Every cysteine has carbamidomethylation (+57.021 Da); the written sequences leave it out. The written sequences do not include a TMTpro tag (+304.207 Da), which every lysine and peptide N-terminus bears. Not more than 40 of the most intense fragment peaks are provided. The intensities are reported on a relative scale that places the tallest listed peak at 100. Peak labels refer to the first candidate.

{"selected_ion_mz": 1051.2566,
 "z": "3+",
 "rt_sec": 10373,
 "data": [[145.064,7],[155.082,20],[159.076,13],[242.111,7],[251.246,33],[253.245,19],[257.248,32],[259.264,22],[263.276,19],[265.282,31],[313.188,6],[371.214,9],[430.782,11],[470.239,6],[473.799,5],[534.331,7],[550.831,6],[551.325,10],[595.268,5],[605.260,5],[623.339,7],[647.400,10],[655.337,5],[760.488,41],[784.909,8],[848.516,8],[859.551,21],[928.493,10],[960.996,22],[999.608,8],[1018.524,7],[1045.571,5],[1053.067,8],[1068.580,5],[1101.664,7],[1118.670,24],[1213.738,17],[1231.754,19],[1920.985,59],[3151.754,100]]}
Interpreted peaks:
848.516: y7+
1920.985: y17+
960.996: y17++
647.400: b3+ +QTI
760.488: b4+ +L
859.551: b5+ +V
1118.670: b8+ +SAT
1231.754: b9+ +I
999.608: b7-H2O+
1213.738: b9-H2O+
1045.571: parent-NH3+++
242.111: internal PGS
Interpretation: QTILVSATIPGSIEQFADQLLHNPVR
Posterior probability: 90%
PTMs: only the fixed ones; Elemental formula: C135[13C]7H232N36[15N]2O42; Calculated monoisotopic mass: 3150.7362 Da; Mass error: +3.7 ppm; Matched intensity: 36%; Backbone bonds with an ion: 6 of 25; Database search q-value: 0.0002; Measured neutral mass: 3150.748 Da

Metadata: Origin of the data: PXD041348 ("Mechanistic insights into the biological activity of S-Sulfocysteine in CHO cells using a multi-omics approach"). Derived from Cricetulus griseus. Conditions of this sample: run type: fraction series; strain: CHO-K1 GS; material: cells; extract: tryptic peptides, high pH reversed-phase fraction; fraction: fraction 4. Protease: trypsin. Which instrument? timsTOF Pro.